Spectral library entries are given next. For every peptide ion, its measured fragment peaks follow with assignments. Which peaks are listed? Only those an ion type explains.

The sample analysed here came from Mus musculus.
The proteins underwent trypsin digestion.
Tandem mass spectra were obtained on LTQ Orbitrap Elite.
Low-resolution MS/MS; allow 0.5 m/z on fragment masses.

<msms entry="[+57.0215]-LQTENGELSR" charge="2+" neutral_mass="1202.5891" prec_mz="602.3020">
<mz_values>593.43 905.45 299.12 906.45 804.38 675.32 561.25 501.30 400.20 1033.46 375.22 262.21 805.31</mz_values>
<intensity_values>1000 438 102 100 77 59 38 35 34 32 27 26 25</intensity_values>
<ion>"prec-H2O++" "y8+" "b2+" "y8+ isotope" "y7+" "y6+" "y5+" "a4+" "b3+" "y9+" "y3+" "y2+" "y7+ isotope"</ion>
</msms>
Estimated confidence: 0.85